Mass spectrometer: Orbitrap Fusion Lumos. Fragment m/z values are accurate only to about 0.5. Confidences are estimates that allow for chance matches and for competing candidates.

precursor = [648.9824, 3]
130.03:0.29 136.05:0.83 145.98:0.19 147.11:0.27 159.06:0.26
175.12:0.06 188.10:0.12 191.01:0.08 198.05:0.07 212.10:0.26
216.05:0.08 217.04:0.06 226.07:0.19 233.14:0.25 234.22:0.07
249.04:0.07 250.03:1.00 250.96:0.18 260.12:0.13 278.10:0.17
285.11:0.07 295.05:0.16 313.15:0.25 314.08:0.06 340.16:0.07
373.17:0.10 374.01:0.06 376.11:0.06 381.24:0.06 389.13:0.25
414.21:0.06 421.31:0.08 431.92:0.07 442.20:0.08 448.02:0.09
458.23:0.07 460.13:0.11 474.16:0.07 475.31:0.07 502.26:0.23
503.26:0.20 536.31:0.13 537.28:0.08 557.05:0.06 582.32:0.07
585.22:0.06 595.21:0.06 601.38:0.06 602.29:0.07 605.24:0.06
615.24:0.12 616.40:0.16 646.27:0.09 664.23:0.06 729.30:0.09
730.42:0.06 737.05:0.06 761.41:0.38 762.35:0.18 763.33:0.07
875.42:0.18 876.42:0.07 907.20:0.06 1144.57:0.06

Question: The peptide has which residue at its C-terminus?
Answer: The residue is lysine (K).

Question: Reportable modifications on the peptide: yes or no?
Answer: Yes, this peptide carries oxidation on M8.

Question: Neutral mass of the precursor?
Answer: 1943.925 Da; that is (m/z − 1.00728) times 3.

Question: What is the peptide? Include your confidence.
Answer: NYPNTFWM(ox)NPQYLIK (very high, 99%)

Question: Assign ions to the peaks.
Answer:
250.03 a2
136.05 imm Y
761.41 y6
130.03 y1-NH3
147.11 y1
159.06 imm W
762.35 y6 isotope
875.42 y7
278.10 b2
536.31 y4
260.12 y2
188.10 b3^2
373.17 y3
646.27 y5-H2O
729.30 y11^2
876.42 y7 isotope
664.23 y5
605.24 y9^2
381.24 y6^2

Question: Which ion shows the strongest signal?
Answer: It is a2 at m/z 250.03: the first 2 residues (NY), charge 1+, minus CO.